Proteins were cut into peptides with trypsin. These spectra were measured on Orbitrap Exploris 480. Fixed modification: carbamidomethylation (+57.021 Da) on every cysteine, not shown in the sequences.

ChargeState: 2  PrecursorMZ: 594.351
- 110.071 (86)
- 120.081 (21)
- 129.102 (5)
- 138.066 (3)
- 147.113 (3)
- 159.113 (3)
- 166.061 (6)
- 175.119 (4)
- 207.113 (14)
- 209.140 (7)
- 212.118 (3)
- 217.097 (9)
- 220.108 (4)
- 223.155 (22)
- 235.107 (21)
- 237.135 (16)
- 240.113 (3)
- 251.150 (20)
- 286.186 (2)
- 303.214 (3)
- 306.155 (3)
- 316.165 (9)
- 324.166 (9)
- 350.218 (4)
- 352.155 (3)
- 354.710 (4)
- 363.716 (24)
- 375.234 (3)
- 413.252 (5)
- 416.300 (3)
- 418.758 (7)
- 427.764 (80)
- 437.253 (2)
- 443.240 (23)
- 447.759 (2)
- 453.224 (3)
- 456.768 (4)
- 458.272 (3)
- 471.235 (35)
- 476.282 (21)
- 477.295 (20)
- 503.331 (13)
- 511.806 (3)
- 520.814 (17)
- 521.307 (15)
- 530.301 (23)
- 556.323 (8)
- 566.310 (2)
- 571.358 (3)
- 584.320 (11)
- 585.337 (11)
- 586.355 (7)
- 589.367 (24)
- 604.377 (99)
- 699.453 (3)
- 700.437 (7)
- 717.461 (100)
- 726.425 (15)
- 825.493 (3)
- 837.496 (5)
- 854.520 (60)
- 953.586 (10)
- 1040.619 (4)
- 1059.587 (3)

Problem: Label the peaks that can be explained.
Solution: 147.113 is y1, 303.214 is y2, 416.300 is y3, 503.331 is y4, 604.377 is y5, 717.461 is y6, 854.520 is y7, 427.764 is y7²⁺, 953.586 is y8, 477.295 is y8²⁺, 1040.619 is y9, 520.814 is y9²⁺, 235.107 is b2, 471.235 is b4, 584.320 is b5, 443.240 is b8²⁺, 129.102 is y1-H2O, 286.186 is y2-NH3, 699.453 is y6-H2O, 700.437 is y6-NH3, 837.496 is y7-NH3, 418.758 is y7-H2O²⁺, 511.806 is y9-H2O²⁺, 217.097 is b2-H2O, 316.165 is b3-H2O, 453.224 is b4-H2O, 566.310 is b5-H2O, 207.113 is a2, 556.323 is a5, 585.337 is precursor-H2O²⁺, 209.140 is int. VH-CO, 223.155 is int. HI-CO, 237.135 is int. VH, 251.150 is int. HI, 306.155 is int. SVH-H2O, 324.166 is int. SVH, 350.218 is int. VHI, 437.253 is int. SVHI, 458.272 is int. TSLR, 110.071 is imm(H), 120.081 is imm(F)

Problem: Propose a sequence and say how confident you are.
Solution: FSVHITSLRK
Estimated probability: 99%
Other candidates: none

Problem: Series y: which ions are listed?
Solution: y1, y2, y3, y4, y5, y6, y7, y8 and y9.